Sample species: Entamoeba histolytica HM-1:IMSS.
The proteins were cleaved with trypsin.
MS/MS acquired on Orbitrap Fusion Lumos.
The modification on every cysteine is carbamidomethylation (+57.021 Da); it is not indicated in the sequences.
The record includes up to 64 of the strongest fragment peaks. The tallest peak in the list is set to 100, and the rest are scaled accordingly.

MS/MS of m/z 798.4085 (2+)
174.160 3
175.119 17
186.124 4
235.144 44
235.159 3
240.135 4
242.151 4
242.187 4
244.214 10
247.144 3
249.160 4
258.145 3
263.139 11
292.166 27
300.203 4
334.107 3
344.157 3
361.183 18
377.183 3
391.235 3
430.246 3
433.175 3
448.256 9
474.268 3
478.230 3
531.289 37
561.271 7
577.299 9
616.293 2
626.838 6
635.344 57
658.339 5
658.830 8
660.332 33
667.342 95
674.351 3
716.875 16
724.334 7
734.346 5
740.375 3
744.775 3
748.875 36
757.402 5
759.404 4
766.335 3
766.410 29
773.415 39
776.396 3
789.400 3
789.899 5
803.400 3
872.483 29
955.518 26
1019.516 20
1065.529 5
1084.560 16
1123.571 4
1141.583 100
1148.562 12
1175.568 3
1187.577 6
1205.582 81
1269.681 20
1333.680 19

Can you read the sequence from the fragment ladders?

Precursor at m/z 798.4085 and 2+, hence neutral mass 1594.802 Da.

y ladder as read from the C-terminus, with water plus a proton (19.018) as the base:
y1 175.119: +156.101 = R
y(n) 361.183: +186.064 = perhaps W, or A + D, or E + G (order unknown)
y(n) 474.268: +113.085 = L/I
y(n) 531.289: +57.021 = G
y(n) 660.332: +129.043 = E
y(n) 773.415: +113.083 = L/I
y(n) 872.483: +99.068 = V
y(n) 1019.516: +147.033 = M(+15.99)
y(n) 1148.562: +129.046 = E
y(n) 1205.582: +57.020 = G
y(n) 1333.680: +128.098 = K
Remaining mass between the last y ion and MH+: 262.13 = perhaps V + Y (order unknown)

b ions read from the N-terminal end; the starting point is a proton (1.007):
b2 263.139: +262.132 = perhaps V + Y (order unknown)
b3 391.235: +128.096 = K
b4 448.256: +57.021 = G
b5 577.299: +129.043 = E
b6 724.334: +147.035 = M(+15.99)
b(n) 1065.529: +341.195 = residues not identified by this step

These steps get as far as <262.132>KGEM[+15.9949]VLEGL<186.064>R, leaving the gaps open. Leu and Ile weigh the same, so both are written L.

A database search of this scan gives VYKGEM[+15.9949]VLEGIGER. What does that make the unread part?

262.132 = VY (calculated 262.132)
186.064 = GE (calculated 186.064)
Calculated mass 1594.802 Da; observed 1594.802 Da.

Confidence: 0.99
Ions assigned:
175.12 → y1
186.12 → KG internal
235.14 → a2
263.14 → b2
292.17 → YK internal
334.11 → GEM[+15.9949] internal
344.16 → y3-17
361.18 → y3
391.24 → b3
430.25 → b4-18
433.18 → GEM[+15.9949]V internal
448.26 → b4
474.27 → y4
478.23 → YKGE internal
531.29 → y5
577.30 → b5
635.34 → y12-64^2
658.34 → y12-18^2
658.83 → y12-17^2
660.33 → y6
667.34 → y12^2
716.88 → y13-64^2
724.33 → b6
748.88 → y13^2
759.40 → b7-64
766.41 → prec-64^2
773.42 → y7
789.40 → prec-18^2
789.90 → prec-17^2
872.48 → y8
955.52 → y9-64
1019.52 → y9
1065.53 → b9
1084.56 → y10-64
1141.58 → y11-64
1148.56 → y10
1187.58 → y11-18
1205.58 → y11
1269.68 → y12-64
1333.68 → y12